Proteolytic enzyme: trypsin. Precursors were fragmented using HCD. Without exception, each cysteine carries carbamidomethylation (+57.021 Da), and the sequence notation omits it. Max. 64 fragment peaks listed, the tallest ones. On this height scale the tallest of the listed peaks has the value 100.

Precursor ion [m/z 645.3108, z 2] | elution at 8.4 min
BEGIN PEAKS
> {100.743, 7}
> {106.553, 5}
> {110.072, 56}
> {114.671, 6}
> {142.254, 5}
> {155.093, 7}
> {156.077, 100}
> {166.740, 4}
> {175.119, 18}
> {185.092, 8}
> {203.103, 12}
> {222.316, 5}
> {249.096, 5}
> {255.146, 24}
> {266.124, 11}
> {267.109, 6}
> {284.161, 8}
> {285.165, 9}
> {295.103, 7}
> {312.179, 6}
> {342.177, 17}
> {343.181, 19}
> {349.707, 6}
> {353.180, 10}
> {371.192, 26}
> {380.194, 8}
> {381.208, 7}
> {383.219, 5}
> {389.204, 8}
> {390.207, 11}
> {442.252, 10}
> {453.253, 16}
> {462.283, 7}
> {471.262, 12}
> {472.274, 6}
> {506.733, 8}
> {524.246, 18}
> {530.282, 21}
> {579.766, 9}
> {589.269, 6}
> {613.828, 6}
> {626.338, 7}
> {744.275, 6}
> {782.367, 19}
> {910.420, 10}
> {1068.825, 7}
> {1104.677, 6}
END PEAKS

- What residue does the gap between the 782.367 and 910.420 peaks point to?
  Measured gap 128.053 versus residue mass 128.059: a match to glutamine (Q).

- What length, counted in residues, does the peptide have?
  Residue count: 10.

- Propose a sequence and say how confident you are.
  IEHQHDFAHR (confidence 99%)

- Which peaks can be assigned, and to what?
  110.07 [H immonium], 175.12 [y1+], 312.18 [y2+], 380.19 [b3+], 383.22 [y3+], 524.25 [y8++], 530.28 [y4+], 579.77 [y9-H2O++], 782.37 [y6+], 910.42 [y7+]

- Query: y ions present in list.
  y1, y2, y3, y4, y6, y7 and y8.